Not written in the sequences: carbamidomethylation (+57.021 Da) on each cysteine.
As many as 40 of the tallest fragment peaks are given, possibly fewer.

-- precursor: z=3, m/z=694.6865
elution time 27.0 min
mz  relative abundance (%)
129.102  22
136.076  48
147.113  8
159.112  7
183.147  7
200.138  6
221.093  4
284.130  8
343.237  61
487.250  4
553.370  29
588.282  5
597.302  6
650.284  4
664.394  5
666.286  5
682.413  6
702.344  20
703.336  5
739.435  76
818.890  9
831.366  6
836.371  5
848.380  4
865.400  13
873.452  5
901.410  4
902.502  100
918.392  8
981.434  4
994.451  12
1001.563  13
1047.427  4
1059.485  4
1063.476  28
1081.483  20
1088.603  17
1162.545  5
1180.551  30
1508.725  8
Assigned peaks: {"y8": 902.502, "y7": 739.435, "y3": 343.237, "immonium Y": 136.076, "b11": 1180.551, "y5": 553.370, "b10-H2O": 1063.476, "y1-H2O": 129.102, "b10": 1081.483, "b7": 702.344, "y10": 1088.603, "b8": 865.400, "y9": 1001.563, "b9": 994.451, "y1": 147.113, "y6": 682.413, "b2": 200.138, "b11-H2O": 1162.545, "y6-H2O": 664.394, "int. YG": 221.093, "b5": 487.250, "b8-NH3": 848.380}
Putative peptide: AKSEATNYESVYGEPIPVK (confident)
Mods: none
Calculated mass: 2081.0317 Da
Precursor error: +2.9 ppm
Matched intensity: 84%
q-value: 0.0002
Source protein: Proteasome subunit alpha type (E5676_scaffold1212G00510, A0A5D3DZU0)
Observed mass: 2081.038 Da
Order taken from the database: A1-K2, S3-A5, T6-N7, P15-I16, P17-V18

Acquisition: Derived from Cucumis melo var. momordica. The study characterises the proteome of extracellular vesicles isolated from melon phloem sap and asks how it changes in response to aphid infestation. Vesicle samples from aphid-infested and non-infested plants were analysed; each run holds two pooled samples, with two runs per condition. Experimental condition: material: phloem sap extracellular vesicles. The protein sample was treated with trypsin for digestion. Measurements were performed with TripleTOF 5600 as the instrument.